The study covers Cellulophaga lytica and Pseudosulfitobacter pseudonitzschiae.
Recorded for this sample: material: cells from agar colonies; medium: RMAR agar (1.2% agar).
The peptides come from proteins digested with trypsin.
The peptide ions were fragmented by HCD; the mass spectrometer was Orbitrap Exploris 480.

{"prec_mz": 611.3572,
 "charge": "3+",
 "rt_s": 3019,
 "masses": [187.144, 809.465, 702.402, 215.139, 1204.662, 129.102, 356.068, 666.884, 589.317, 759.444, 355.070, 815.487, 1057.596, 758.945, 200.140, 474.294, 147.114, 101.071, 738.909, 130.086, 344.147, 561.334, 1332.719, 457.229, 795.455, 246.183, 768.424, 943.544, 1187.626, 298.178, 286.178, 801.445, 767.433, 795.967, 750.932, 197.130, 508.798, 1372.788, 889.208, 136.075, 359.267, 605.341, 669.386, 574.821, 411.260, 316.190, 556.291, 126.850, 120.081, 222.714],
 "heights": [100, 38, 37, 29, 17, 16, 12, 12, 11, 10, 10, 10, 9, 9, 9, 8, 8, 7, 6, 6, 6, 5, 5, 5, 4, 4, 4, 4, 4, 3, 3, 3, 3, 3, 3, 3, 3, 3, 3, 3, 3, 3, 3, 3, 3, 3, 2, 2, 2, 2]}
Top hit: TLTLAKFNQLIDDLVK 0.99
Elemental formula: C84H142N20O25; Monoisotopic mass: 1831.0455 Da; Precursor mass error: +2.3 ppm; Bond coverage: 13 of 15; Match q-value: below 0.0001
Marked peaks: 147.114 is y1 +K; 246.183 is y2 +V; 359.267 is y3 +L; 474.294 is y4 +D; 589.317 is y5 +D; 702.402 is y6 +I; 815.487 is y7 +L; 943.544 is y8 +Q; 1057.596 is y9 +N; 1204.662 is y10 +F; 666.884 is y11^2+ +K; 758.945 is y13^2+ +LA; 809.465 is y14^2+ +T; 215.139 is b2 +TL; 316.190 is b3 +T; 129.102 is y1-18; 130.086 is y1-17; 1187.626 is y10-17; 197.130 is b2-18; 298.178 is b3-18; 411.260 is b4-18; 187.144 is a2; 200.140 is internal AK; 286.178 is internal TLA; 344.147 is internal IDD; 457.229 is internal LIDD; 101.071 is immonium Q; 120.081 is immonium F; 759.444 is y13^2+ iso1